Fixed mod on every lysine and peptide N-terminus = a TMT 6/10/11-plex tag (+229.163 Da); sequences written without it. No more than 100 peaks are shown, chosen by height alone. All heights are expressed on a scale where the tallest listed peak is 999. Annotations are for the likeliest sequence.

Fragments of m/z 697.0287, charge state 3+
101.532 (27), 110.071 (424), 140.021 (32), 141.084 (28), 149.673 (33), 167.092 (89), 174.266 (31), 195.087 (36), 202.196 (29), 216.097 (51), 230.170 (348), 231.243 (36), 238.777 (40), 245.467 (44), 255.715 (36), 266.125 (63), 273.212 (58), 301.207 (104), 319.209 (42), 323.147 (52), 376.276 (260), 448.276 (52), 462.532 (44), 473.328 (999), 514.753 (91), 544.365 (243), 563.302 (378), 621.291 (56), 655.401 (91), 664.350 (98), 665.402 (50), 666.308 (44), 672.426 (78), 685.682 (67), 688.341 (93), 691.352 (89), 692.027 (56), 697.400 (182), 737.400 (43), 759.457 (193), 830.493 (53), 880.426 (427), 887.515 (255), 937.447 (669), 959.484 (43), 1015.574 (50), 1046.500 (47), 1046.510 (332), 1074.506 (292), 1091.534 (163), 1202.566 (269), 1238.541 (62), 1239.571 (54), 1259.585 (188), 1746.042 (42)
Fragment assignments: 473.33 is y2, 937.45 is b7, 880.43 is b6, 110.07 is imm H, 563.30 is b3, 230.17 is cleaved tag, 1046.51 is a8, 1074.51 is b8, 1202.57 is b9, 376.28 is y1, 887.52 is y7, 544.37 is y3, 759.46 is y5, 1259.59 is b10, 301.21 is b1, 664.35 is b4, 655.40 is y4-NH3, 167.09 is internal GH-CO, 691.35 is prec-NH3³⁺, 672.43 is y4, 266.13 is internal HQ, 273.21 is a1, 621.29 is b10-H2O²⁺, 830.49 is y6, 323.15 is internal GHQ, 448.28 is b2, 216.10 is internal SQ, 1015.57 is y8, 195.09 is internal GH
Proposed peptide: AFDTTDGHQGASQAPK [very high]
PTMs: only the fixed ones
Chemical formula: C84[13C]8H143N23[15N]2O30
Monoisotopic mass: 2088.0642 Da
Explained intensity: 81%
Source protein: Actin cross-linking family 7 (MACF1, A0A8C0TGK1)
Stretches of unproven order: T5-D6

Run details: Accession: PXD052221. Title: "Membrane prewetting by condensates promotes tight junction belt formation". organism=Canis lupus familiaris. The sample: strain: MDCK-II. For digestion, trypsin was used. These spectra were measured on Orbitrap Fusion Lumos.